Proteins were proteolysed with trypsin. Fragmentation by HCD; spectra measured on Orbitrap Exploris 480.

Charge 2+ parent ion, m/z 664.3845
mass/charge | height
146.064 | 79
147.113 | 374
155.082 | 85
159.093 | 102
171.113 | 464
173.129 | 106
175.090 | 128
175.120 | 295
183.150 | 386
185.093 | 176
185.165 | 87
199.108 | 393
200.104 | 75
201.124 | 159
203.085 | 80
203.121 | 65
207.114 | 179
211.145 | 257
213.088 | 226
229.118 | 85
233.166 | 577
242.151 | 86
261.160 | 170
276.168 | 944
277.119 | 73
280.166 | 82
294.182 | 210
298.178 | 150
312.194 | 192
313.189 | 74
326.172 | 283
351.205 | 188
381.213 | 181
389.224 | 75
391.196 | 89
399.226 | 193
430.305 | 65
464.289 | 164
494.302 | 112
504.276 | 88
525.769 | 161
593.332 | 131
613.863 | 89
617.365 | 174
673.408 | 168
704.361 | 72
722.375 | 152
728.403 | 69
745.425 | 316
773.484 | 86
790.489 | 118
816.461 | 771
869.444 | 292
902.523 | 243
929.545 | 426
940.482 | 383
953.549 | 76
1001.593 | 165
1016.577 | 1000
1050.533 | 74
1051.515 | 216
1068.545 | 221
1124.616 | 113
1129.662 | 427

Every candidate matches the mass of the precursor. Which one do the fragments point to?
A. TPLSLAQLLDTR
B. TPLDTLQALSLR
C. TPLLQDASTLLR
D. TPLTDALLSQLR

The answer is A. Matching the b and y ions to the spectrum gives 14 for A, 7 for B, 6 for C and 6 for D.

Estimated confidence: 0.99
Fragment annotation:
1016.577 → y9
276.168 → y2
816.461 → y7
171.113 → a2
1129.662 → y10
929.545 → y8
199.108 → b2
183.150 → int. PL-CO
745.425 → y6
175.120 → y1
211.145 → int. PL
294.182 → b3-H2O
399.226 → b4
312.194 → b3
381.213 → b4-H2O
617.365 → y5
201.124 → int. LS
298.178 → int. PLS
494.302 → b5-H2O
173.129 → int. LS-CO
613.863 → y11++
391.196 → y3
504.276 → y4
242.151 → int. QL
229.118 → int. LD
280.166 → int. PLS-H2O
200.104 → int. AQ
313.189 → int. LAQ
728.403 → y6-NH3